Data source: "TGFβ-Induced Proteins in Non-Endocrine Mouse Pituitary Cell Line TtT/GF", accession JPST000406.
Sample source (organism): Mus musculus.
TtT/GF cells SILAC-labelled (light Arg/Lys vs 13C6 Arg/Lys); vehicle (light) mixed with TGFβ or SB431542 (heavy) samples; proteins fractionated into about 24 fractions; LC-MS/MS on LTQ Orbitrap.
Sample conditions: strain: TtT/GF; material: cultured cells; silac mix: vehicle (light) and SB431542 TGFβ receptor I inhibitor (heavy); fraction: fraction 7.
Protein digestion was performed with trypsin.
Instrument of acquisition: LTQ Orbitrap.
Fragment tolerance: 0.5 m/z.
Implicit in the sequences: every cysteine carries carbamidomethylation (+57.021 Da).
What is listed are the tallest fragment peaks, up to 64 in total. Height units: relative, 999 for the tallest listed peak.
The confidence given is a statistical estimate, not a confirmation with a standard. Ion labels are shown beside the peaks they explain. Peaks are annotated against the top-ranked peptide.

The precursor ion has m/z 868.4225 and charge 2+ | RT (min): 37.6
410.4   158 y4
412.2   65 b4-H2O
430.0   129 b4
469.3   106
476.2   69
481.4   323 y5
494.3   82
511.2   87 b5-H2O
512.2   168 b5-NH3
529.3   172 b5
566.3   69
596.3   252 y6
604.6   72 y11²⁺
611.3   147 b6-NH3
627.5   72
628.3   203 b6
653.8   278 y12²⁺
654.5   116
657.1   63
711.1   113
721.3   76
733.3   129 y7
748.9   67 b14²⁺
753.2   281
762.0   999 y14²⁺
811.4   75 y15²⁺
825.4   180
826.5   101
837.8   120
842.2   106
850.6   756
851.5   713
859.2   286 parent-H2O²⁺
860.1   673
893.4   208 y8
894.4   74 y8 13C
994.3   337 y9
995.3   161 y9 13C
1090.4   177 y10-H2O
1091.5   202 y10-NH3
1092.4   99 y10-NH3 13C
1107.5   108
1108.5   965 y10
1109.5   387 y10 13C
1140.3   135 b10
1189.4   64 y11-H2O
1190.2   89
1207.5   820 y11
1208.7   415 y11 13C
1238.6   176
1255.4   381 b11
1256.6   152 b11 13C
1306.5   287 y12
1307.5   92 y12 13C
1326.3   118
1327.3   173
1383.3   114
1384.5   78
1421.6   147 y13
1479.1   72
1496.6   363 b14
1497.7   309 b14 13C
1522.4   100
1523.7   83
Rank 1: NVTDVVNTCHDAGISK(+6.02) (confident)
PTMs: a heavy SILAC label on K16
Theoretical neutral mass: 1734.8302 Da
Precursor error: +0.1 ppm
Backbone bonds with an ion: 13 of 15
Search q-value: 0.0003
Taxon: Mus musculus
Measured neutral mass: 1734.830 Da